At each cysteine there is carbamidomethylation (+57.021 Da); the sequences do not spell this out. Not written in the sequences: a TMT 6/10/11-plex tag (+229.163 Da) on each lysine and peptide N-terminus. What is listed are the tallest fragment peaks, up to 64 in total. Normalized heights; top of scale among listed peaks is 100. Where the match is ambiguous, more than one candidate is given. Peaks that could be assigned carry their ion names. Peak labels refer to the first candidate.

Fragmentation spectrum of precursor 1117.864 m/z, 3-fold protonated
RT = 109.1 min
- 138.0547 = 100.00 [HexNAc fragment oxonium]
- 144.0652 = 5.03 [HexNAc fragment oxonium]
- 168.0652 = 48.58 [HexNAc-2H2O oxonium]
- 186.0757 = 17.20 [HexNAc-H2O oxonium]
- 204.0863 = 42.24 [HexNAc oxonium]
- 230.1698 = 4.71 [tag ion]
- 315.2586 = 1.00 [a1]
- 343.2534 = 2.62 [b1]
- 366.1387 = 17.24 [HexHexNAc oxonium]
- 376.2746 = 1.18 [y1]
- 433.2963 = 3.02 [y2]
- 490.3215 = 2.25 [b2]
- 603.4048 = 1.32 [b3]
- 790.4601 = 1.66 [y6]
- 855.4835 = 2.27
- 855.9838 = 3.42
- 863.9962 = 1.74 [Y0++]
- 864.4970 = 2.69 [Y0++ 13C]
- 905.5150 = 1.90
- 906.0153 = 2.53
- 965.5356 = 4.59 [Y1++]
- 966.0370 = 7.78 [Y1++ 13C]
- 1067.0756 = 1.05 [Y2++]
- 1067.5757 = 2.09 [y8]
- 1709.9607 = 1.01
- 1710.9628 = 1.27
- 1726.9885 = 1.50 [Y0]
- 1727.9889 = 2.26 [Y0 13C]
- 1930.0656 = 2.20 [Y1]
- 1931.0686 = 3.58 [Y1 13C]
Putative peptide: LFLGN[Glycan:HexNAc4Hex5]YSGNVGK isolated at M+2 (confidence 0.90)
Formula: C136[13C]8H231N21[15N]2O66
Monoisotopic mass: 3348.5636 Da
Matched intensity: 96%
Bonds covered: 7 of 11
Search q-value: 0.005
From protein: Angiopoietin-related protein 7 (Angptl7, Q8R1Q3)
Residues: 240-251
Neutral mass: 3350.570 Da (M+2 peak)
Order taken from the database: N5-Y6, S7-V10

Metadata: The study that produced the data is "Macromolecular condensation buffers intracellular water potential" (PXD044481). Source organism: Mus musculus. Conditions of this sample: material: primary lung fibroblasts; tmt channels: control, hypoosmotic, hyperosmotic, low temperature, high temperature (duplicates) mixed in one run. Digestion was done with trypsin. Instrument used: Q Exactive. Fragmentation used: HCD.